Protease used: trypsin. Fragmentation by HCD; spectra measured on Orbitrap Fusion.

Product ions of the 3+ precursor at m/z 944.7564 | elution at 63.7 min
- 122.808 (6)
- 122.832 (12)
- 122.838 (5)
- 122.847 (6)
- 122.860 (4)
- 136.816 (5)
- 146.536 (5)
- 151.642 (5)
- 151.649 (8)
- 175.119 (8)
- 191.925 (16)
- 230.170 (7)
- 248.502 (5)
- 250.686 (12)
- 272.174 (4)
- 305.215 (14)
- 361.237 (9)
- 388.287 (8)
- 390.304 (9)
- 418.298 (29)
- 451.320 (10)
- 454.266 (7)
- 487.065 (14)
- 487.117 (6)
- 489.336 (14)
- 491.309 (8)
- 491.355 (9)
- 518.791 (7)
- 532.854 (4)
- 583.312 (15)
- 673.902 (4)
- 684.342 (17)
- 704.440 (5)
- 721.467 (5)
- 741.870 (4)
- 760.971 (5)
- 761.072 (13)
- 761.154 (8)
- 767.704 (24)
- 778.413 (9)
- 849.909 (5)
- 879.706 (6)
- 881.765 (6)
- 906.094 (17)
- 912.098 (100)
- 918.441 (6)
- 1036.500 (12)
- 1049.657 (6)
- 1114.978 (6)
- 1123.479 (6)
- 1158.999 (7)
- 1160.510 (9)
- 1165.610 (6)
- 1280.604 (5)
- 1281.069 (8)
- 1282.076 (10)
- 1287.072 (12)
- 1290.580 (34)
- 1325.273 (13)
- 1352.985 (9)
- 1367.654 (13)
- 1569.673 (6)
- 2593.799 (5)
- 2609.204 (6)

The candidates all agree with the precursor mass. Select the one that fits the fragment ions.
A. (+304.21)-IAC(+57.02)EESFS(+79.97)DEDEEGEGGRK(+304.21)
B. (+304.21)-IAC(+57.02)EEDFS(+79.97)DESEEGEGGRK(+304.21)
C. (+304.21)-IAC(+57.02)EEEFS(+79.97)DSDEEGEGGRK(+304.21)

Final answer: C, (+304.21)-IAC(+57.02)EEEFS(+79.97)DSDEEGEGGRK(+304.21). Matched fragment ions of the b and y series: 10 for A, 10 for B and 13 for C.

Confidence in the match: firm, 98%
Fragment ions: intact tag 305.215; y4²⁺ 361.237; a1 390.304; b1 418.298; y1 451.320; y6²⁺ 454.266; b2 489.336; y7²⁺ 518.791; y8²⁺ 583.312; y10²⁺ 684.342; y4-NH3 704.440; y4 721.467; b4 778.413; y13-H3PO4²⁺ 849.909; precursor-H3PO4³⁺ 912.098; b6 1036.500; y17-H3PO4²⁺ 1123.479; y18-H3PO4²⁺ 1158.999; y8 1165.610; y10 1367.654; b11-H3PO4 1569.673